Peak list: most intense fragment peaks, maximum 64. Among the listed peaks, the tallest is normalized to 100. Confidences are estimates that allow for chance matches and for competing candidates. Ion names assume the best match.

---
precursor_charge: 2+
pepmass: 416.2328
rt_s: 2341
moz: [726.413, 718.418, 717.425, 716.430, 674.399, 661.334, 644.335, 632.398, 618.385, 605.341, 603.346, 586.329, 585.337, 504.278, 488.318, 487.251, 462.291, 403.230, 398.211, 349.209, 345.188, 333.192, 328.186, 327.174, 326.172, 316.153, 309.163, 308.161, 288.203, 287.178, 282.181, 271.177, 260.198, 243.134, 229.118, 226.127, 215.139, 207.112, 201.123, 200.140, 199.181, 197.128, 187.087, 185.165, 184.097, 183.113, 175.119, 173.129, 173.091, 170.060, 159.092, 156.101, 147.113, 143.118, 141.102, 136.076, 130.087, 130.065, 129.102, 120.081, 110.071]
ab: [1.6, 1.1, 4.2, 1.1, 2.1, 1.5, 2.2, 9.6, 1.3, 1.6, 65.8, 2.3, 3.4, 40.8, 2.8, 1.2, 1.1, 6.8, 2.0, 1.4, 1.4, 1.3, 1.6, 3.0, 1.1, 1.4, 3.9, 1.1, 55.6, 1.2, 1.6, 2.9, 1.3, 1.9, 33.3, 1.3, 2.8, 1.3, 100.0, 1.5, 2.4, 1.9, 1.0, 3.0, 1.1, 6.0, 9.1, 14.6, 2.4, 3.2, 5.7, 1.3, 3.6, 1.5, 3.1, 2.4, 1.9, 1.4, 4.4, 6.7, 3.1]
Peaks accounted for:
* 175.119 = y1
* 201.123 = a2
* 229.118 = b2
* 271.177 = y2-17
* 288.203 = y2
* 316.153 = int(VTD)
* 328.186 = b3
* 403.230 = y3
* 487.251 = y4-17
* 504.278 = y4
* 585.337 = y5-18
* 603.346 = y5
* 716.430 = y6
Candidate: DLVTDLR
Est. probability: 99%
Mods: none | Elemental formula: C35H62N10O13 | Precursor error: +1.5 ppm | Intensity explained: 71% | From protein: D-glucuronyl C5-epimerase (Glce, Q9EPS3) | Organism: Mus musculus | Neutral mass: 830.451 Da

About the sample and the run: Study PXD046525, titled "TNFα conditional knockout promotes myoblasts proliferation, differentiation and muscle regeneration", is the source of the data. Sample from Mus musculus. Conditions of this sample: material: primary myoblasts; genotype: floxed control (Tnf flox); time: 2 days differentiation; extract: nuclear protein fraction. Digestion protease: trypsin. The peptide ions were fragmented by HCD; the mass spectrometer was Orbitrap Exploris 480.